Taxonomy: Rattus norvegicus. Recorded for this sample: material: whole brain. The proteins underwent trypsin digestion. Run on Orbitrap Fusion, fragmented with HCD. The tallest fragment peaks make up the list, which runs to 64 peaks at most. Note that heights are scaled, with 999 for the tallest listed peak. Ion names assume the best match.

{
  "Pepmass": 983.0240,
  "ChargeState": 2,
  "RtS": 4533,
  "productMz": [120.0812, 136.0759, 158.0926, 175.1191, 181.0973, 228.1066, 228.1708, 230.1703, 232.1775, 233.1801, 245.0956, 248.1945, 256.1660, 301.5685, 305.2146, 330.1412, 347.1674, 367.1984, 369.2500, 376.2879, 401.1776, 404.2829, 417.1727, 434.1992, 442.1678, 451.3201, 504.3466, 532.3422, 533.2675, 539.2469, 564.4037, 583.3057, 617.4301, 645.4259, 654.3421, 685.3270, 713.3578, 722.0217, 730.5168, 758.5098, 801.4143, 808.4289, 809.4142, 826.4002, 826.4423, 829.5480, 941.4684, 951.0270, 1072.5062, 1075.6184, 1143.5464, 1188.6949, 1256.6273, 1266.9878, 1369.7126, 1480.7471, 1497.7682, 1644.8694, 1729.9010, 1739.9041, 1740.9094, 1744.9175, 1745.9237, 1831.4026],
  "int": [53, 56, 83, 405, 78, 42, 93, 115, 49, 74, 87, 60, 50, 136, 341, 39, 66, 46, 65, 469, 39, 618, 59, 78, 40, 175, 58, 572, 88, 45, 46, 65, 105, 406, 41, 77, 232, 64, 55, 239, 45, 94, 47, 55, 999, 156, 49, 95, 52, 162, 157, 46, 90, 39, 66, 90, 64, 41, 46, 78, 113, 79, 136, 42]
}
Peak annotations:
158.09,y1-17
175.12,y1
245.10,int. PM[+15.9949]
305.21,tag ion
330.14,y3-17
347.17,y3
376.29,a1
404.28,b1
417.17,y4-17
434.20,y4
504.35,a2
532.34,b2
533.27,y5
617.43,a3
645.43,b3
713.36,y7-64
730.52,a4
758.51,b4
826.44,y8-64
829.55,b5
941.47,y9-64
951.03,precursor-64^2
1072.51,y10-64
1075.62,b7
1143.55,y11-64
1188.69,b8
1256.63,y12-64
1369.71,y13-64
1497.77,y14-64
ID: [+304.2071]-VQLIAMDLPM[+15.9949]VSGDR (high, 99%)
PTMs: a TMTpro tag on the N-terminus and oxidation on M10
Explained intensity: 71%
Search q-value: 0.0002